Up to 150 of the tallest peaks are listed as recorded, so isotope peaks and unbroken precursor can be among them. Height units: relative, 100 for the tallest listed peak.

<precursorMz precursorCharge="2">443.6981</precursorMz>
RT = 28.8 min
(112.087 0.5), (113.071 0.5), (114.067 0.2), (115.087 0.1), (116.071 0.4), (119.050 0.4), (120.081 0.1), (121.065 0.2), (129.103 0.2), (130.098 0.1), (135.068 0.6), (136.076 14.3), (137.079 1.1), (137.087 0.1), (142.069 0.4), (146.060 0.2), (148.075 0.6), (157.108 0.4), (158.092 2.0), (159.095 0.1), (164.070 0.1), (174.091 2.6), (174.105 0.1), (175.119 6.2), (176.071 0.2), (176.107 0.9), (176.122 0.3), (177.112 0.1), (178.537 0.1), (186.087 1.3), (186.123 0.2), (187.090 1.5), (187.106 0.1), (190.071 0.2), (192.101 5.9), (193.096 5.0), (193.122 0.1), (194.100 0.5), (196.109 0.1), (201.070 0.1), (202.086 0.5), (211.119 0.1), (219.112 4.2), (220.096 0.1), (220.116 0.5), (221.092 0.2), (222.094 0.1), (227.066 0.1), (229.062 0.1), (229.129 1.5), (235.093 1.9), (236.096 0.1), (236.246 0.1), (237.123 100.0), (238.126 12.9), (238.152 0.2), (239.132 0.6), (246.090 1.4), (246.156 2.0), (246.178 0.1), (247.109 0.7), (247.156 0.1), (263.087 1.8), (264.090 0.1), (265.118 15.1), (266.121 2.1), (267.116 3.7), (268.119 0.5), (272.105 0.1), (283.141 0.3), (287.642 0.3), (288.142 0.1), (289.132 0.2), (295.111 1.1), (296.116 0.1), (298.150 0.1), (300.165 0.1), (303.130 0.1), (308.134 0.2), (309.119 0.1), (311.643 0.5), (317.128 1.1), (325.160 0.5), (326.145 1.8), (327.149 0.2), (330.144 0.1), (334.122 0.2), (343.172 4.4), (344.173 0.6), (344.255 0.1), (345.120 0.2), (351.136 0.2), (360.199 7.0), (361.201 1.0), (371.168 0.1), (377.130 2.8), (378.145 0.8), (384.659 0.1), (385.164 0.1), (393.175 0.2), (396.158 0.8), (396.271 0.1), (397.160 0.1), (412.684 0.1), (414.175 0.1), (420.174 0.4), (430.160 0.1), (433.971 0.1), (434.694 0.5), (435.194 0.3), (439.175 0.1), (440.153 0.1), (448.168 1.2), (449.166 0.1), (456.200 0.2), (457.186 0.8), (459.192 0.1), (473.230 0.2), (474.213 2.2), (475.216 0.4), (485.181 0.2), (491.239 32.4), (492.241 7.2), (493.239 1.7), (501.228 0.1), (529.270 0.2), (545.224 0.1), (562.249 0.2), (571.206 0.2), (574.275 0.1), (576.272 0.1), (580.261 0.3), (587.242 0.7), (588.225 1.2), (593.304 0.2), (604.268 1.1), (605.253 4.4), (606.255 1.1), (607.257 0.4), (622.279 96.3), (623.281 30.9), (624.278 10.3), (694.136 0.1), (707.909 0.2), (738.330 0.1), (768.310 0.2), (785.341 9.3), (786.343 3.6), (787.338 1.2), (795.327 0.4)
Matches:
  TYMMNAR [very strong, 99%]
Formula: C36H59N11O11S2
Source protein: DNA repair nuclease/redox regulator APEX1 (APEX1, P27695)
Species: Homo sapiens
Observed mass: 885.382 Da
Order not shown by the fragments: none
Fragment matches:
m/z 112.09: immonium R-NH3
m/z 136.08: immonium Y
m/z 137.08: immonium Y M+1
m/z 157.11: y(1)-H2O
m/z 158.09: y(1)-NH3
m/z 159.10: y(1)-NH3 M+1
m/z 175.12: y(1)
m/z 176.12: y(1) M+1
m/z 186.09: internal NA
m/z 229.13: y(2)-NH3
m/z 235.09: internal MM-CO
m/z 236.10: internal MM-CO M+1
m/z 237.12: a(2)
m/z 238.13: a(2) M+1
m/z 239.13: a(2) M+2
m/z 246.09: internal MN
m/z 246.16: y(2)
m/z 247.11: b(2)-H2O
m/z 263.09: internal MM
m/z 264.09: internal MM M+1
m/z 265.12: b(2)
m/z 266.12: b(2) M+1
m/z 267.12: internal YM-CO
m/z 268.12: internal YM-CO M+1
m/z 295.11: internal YM
m/z 296.12: internal YM M+1
m/z 303.13: y(5)-NH3++
m/z 311.64: y(5)++
m/z 317.13: internal MNA
m/z 343.17: y(3)-NH3
m/z 344.17: y(3)-NH3 M+1
m/z 360.20: y(3)
m/z 361.20: y(3) M+1
m/z 377.13: internal MMN
m/z 378.15: b(3)-H2O
m/z 384.66: y(6)-NH3++
m/z 385.16: y(6)-NH3++ M+1
m/z 393.18: y(6)++
m/z 396.16: b(3)
m/z 397.16: b(3) M+1
m/z 434.69: p-H2O++
m/z 435.19: p-H2O++ M+1
m/z 448.17: internal MMNA
m/z 473.23: y(4)-H2O
m/z 474.21: y(4)-NH3
m/z 475.22: y(4)-NH3 M+1
m/z 491.24: y(4)
m/z 492.24: y(4) M+1
m/z 605.25: y(5)-NH3
m/z 606.26: y(5)-NH3 M+1
m/z 607.26: y(5)-NH3 M+2
m/z 622.28: y(5)
m/z 623.28: y(5) M+1
m/z 768.31: y(6)-NH3
m/z 785.34: y(6)
m/z 786.34: y(6) M+1

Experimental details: Sample: Homo sapiens. The peptide ions were fragmented by HCD.